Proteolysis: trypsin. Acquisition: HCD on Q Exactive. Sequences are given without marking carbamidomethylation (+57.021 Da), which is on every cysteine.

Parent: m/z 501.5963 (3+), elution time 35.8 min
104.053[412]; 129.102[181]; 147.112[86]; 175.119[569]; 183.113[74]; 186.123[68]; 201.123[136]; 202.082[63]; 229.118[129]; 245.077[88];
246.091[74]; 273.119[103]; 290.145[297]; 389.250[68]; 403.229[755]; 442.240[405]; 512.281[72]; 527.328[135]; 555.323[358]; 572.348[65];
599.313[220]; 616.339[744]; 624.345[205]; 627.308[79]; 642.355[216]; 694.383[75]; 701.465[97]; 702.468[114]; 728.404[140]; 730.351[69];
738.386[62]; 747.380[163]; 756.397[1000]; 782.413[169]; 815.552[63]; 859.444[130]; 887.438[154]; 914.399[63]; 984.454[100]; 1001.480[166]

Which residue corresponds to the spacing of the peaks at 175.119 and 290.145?
The observed gap, 115.026, agrees with the residue mass of aspartate (D), 115.027.

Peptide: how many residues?
It contains 13 residues.

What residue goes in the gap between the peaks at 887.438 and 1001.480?
The separation is 114.042, consistent with asparagine (N) at residue mass 114.043.

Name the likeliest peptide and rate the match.
DRVALSNMNVIDR
Assignment confidence: 0.99

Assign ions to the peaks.
| m/z | ion |
|---|---|
| 104.053 | M immonium |
| 175.119 | y1 |
| 183.113 | internal LS-H2O |
| 201.123 | internal LS |
| 202.082 | internal SN |
| 229.118 | internal ID |
| 246.091 | internal NM |
| 273.119 | y2-NH3 |
| 290.145 | y2 |
| 403.229 | y3 |
| 442.240 | b4 |
| 527.328 | a5 |
| 555.323 | b5 |
| 599.313 | y5-NH3 |
| 616.339 | y5 |
| 624.345 | b6-H2O |
| 642.355 | b6 |
| 728.404 | a7 |
| 730.351 | y6-NH3 |
| 738.386 | b7-H2O |
| 747.380 | y6 |
| 756.397 | b7 |
| 859.444 | a8 |
| 887.438 | b8 |
| 984.454 | b9-NH3 |
| 1001.480 | b9 |

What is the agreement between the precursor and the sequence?
With a calculated m/z of 501.5963, the error comes to 0.0 ppm.